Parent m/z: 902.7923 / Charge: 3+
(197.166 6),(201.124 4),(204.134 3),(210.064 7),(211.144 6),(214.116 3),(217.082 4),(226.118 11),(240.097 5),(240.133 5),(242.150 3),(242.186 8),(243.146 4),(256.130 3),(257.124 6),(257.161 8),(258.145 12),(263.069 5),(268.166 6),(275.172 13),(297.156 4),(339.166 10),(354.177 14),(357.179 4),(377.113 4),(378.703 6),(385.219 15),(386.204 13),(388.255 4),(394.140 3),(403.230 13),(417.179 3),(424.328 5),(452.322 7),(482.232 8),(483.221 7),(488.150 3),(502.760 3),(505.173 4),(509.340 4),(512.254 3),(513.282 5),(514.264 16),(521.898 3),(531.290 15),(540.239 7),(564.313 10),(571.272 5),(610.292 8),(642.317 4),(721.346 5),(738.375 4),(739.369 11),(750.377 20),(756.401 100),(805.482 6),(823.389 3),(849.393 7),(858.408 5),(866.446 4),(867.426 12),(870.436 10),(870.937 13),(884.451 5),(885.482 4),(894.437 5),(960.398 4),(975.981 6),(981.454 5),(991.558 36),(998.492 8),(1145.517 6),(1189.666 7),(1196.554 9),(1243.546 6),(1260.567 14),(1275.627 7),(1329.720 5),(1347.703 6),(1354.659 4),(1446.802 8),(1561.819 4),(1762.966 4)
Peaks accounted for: 201.124 [internal-TV] | 211.144 [internal-LP] | 226.118 [internal-QP] | 242.186 [b2] | 256.130 [internal-PTG] | 257.124 [internal-QQ] | 257.161 [y2-H2O] | 258.145 [y2-NH3] | 263.069 [internal-DM[Oxidation]] | 268.166 [internal-PIG] | 275.172 [y2] | 297.156 [internal-PAQ] | 354.177 [internal-QPQ] | 377.113 [internal-DM[Oxidation]N] | 378.703 [y6^2+] | 385.219 [y3-H2O] | 386.204 [y3-NH3] | 403.230 [y3] | 424.328 [a4] | 452.322 [b4] | 482.232 [internal-QPQQ] | 483.221 [internal-PAQGE] | 505.173 [internal-DM[Oxidation]NQ] | 509.340 [b5] | 514.264 [y4-NH3] | 531.290 [y4] | 564.313 [internal-PIGPAQ] | 571.272 [internal-PTGTVD] | 610.292 [internal-PQQQQ] | 642.317 [y5-NH3] | 739.369 [y6-NH3] | 756.401 [y6] | 805.482 [b8] | 849.393 [y15-H2O^2+] | 858.408 [y15^2+] | 867.426 [y7-NH3] | 884.451 [y7] | 975.981 [b19^2+] | 991.558 [b10] | 998.492 [y8] | 1145.517 [y9] | 1189.666 [b12] | 1243.546 [y10-NH3] | 1260.567 [y10] | 1329.720 [b14-H2O] | 1347.703 [b14] | 1446.802 [b15] | 1561.819 [b16]
Proposed sequence: KLPIGPAQGEPTGTVDM[Oxidation]NQPQQQQK
ID confidence: 99%
Formula: C114H188N34O40S
Calculated mass: 2705.3443 Da
Precursor mass error: +4.0 ppm
Matched intensity: 73%
Bonds covered: 15 of 24
Protein: small monomeric GTPase (rab-5, P91857)
Protein positions: 179-203
Order taken from the database: K1-L2, P3-I4, P6-Q8, G9-E10, P11-T12, G13-T14, P20-Q21, Q24-K25

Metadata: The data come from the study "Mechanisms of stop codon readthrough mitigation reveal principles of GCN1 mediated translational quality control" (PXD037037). Organisms in this study: Caenorhabditis elegans and Homo sapiens. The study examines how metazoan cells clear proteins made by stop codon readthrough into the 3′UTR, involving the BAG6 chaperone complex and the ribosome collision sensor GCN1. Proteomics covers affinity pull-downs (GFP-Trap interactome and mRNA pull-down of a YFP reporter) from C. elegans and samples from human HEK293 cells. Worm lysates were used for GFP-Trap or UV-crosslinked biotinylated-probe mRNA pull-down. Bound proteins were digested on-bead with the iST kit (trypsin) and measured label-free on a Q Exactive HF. Digest: trypsin. Spectra were recorded on Q Exactive HF using HCD fragmentation.